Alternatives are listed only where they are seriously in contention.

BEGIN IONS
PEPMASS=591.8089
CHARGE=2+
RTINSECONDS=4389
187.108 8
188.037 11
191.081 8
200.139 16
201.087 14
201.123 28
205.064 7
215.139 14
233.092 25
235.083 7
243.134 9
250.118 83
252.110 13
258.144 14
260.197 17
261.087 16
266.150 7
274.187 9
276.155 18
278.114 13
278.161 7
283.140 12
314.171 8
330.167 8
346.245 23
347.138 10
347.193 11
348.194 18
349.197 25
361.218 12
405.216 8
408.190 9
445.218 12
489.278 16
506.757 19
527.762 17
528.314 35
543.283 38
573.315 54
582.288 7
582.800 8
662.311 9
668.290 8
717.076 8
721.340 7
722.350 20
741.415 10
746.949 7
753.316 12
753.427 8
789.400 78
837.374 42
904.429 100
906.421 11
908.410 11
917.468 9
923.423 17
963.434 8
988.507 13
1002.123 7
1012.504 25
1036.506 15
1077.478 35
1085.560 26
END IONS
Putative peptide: PPANNVEDAKK (0.99)
Modifications: none; Theoretical neutral mass: 1181.6041 Da; Mass error: -0.7 ppm; Intensity explained: 18%; From protein: Peroxiredoxin (CT1747, Q8KBN8); Protein's organism: Chlorobaculum tepidum; Observed mass: 1181.603 Da
Ions assigned: 266.150 -> b3, 346.245 -> y3, 543.283 -> y10 2+, 582.800 -> precursor-H2O 2+, 722.350 -> b7, 837.374 -> b8, 908.410 -> b9, 917.468 -> y8, 988.507 -> y9, 1036.506 -> b10, 1085.560 -> y10

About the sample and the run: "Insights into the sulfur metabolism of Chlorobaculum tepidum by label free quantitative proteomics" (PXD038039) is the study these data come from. Species sampled: Chlorobaculum tepidum TLS. The sample: material: whole cell lysate; time: 40 hours post incubation. Digestion: trypsin. The fragmentation method was HCD.